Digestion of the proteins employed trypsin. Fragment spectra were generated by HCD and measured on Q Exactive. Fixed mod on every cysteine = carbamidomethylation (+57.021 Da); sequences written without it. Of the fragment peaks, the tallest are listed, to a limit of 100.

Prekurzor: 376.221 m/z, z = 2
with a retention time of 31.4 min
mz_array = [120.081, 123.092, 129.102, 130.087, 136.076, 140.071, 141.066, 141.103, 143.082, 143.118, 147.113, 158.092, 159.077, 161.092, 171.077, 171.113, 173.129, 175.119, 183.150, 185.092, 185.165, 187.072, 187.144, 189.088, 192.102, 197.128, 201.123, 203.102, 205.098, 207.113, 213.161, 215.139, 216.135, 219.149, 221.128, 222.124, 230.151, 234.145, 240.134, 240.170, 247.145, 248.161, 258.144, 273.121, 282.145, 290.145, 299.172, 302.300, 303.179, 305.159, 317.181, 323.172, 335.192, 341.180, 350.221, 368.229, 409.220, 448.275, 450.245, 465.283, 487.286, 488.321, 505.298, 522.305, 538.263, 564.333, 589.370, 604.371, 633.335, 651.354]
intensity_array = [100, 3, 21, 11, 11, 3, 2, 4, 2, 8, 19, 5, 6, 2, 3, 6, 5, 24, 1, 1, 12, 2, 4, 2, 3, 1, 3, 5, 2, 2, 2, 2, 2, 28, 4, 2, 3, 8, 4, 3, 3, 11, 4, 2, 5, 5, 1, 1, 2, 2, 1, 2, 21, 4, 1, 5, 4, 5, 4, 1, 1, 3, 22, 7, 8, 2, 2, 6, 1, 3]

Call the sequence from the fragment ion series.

The neutral mass of the precursor (m/z 376.221, 2+) is 750.427 Da.

Here is the y series, read from the C-terminus and starting from water plus a proton (19.018):
y1 147.113: +128.095 = K
y2 248.161: +101.048 = T
y3 335.192: +87.031 = S
y4 448.275: +113.083 = L/I
y5 505.298: +57.023 = G
y6 604.371: +99.073 = V
Taking the last y ion from MH+ leaves 147.06 = F

Record: peptide FVGLSTK, matched; mass 750.428 Da, calculated. These steps cannot tell L from I.

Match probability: 0.99
Assigned peaks:
m/z 120.081: Imm-F
m/z 129.102: y1-18
m/z 130.087: y1-17
m/z 143.118: internal GL-28
m/z 147.113: y1
m/z 161.092: internal ST-28
m/z 171.077: internal ST-18
m/z 171.113: internal GL
m/z 173.129: internal LS-28
m/z 189.088: internal ST
m/z 201.123: internal LS
m/z 219.149: a2
m/z 230.151: y2-18
m/z 240.134: internal GLS-18
m/z 247.145: b2
m/z 248.161: y2
m/z 258.144: internal GLS
m/z 317.181: y3-18
m/z 335.192: y3
m/z 448.275: y4
m/z 487.286: y5-18
m/z 505.298: y5
m/z 604.371: y6